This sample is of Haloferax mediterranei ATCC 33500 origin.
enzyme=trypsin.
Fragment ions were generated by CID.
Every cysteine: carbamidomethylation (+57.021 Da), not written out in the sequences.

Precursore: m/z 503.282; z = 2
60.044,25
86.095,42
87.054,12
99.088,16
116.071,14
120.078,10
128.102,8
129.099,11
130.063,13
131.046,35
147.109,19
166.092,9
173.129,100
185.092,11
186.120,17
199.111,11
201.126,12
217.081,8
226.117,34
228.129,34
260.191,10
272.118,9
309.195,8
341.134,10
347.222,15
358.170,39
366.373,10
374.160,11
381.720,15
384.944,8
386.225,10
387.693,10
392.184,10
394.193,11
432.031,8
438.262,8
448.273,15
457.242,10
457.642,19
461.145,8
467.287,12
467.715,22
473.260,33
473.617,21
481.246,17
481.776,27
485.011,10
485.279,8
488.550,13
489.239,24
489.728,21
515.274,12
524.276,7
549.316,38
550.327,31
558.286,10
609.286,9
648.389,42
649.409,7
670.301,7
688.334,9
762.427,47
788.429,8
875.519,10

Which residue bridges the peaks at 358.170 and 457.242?
The step is 99.072; valine (V) has residue mass 99.068 and matches it.

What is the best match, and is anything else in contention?
(+43.01)-SLNVTTSIK [90%]

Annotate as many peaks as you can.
[(347.22, "y3"), (448.27, "y4"), (549.32, "y5"), (648.39, "y6"), (762.43, "y7"), (381.72, "y7 2+"), (875.52, "y8"), (438.26, "y8 2+"), (131.05, "b1"), (358.17, "b3"), (457.24, "b4"), (558.29, "b5"), (226.12, "b2-H2O"), (60.04, "imm. S"), (86.10, "imm. L/I"), (87.05, "imm. N")]

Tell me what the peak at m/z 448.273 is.
The ion at m/z 448.273 is y4, corresponding to the last 4 residues (TSIK), charge 1+.